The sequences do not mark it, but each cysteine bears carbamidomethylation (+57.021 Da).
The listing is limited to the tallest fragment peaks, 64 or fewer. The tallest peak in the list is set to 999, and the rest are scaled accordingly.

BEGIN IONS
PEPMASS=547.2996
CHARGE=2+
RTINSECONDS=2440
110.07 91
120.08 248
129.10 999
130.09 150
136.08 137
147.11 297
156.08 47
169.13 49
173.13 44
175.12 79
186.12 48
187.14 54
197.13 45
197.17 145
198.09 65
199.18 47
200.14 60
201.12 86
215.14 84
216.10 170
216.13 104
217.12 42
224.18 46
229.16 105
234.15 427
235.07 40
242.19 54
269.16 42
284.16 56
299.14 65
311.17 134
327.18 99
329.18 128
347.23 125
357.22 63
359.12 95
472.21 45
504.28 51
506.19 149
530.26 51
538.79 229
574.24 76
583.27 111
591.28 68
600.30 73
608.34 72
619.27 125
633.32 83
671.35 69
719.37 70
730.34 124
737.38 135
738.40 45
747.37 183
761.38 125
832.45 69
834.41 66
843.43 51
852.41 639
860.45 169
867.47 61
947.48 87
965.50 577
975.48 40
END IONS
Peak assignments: y1 +K (147.11); y2 +S (234.15); y3 +L (347.23); y5 +NF (608.34); y6 +E (737.38); y7 +D (852.41); y8 +L (965.50); b2 +KL (242.19); b3 +D (357.22); b5 +EN (600.30); b6 +F (747.37); b7 +L (860.45); y1-H2O (129.10); y1-NH3 (130.09); y2-H2O (216.13); y2-NH3 (217.12); y6-H2O (719.37); y7-H2O (834.41); b2-H2O (224.18); b5-NH3 (583.27); b6-NH3 (730.34); b7-NH3 (843.43); parent-NH3²⁺ (538.79); int(LS-CO) (173.13); int(LS) (201.12); int(DEN) (359.12); int(LDEN) (472.21); int(DENF) (506.19); immonium F (120.08)
Peptide candidates:
* KLDENFLSK [99%]
Formula: C49H80N12O16
Monoisotopic mass: 1092.5815 Da
Precursor error: +2.9 ppm
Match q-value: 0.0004
Measured neutral mass: 1092.585 Da
Specificity: one end was not made by the enzyme
Order not shown by the fragments: none

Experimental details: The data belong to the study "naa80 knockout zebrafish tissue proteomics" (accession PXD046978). Origin (species): Danio rerio. The sample: material: gut; genotype: wild type. Protease used: trypsin. Run on Orbitrap Exploris 480, fragmented with HCD.